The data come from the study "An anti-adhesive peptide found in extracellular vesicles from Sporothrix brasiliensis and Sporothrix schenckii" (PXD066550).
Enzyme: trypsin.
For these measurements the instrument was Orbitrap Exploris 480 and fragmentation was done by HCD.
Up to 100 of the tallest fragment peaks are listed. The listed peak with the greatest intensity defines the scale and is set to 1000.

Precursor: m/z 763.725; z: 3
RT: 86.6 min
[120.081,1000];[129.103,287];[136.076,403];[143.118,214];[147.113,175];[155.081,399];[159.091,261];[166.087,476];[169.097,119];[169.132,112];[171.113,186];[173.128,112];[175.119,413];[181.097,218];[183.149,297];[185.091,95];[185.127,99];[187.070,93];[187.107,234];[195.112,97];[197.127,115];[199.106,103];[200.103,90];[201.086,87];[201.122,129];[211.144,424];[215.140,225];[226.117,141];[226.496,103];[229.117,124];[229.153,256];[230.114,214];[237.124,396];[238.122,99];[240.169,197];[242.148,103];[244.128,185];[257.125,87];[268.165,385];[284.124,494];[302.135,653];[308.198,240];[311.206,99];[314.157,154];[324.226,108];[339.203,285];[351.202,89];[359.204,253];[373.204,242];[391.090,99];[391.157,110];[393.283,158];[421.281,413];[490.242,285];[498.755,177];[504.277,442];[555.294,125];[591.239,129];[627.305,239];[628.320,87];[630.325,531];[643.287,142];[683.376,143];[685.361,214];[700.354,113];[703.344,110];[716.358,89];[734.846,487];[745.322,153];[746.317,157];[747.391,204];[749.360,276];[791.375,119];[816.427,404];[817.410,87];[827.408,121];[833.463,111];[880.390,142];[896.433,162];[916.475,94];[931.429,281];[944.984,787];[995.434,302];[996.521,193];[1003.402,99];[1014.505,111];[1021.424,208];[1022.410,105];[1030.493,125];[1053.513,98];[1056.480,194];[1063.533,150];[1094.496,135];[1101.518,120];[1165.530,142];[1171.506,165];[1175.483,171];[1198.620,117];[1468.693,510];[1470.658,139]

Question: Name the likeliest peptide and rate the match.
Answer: VSDVPPLLPSIDGGDSIHMPSR
P(correct): 0.99
Alternatives: n/a

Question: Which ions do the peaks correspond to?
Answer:
169.097,b2-H2O+
175.119,y1+
187.107,b2+
284.124,b3-H2O+
302.135,b3+
308.198,int. PPL
314.157,y5++
324.226,int. PLL
359.204,y3+
421.281,int. PPLL
490.242,y4+
627.305,y5+
734.846,y14++
791.375,y15++
827.408,y7+
944.984,y18++
1014.505,b20++
1056.480,y10+
1171.506,y11+
1468.693,y14+
Another precursor seems to contribute: IPSAVGYQPTLAVDMGLM[+15.9949]QER [z=3] - b2+ 211.144, y6+ 749.360, b8+ 816.427, y8+ 995.434, y9+ 1094.496, y10+ 1165.530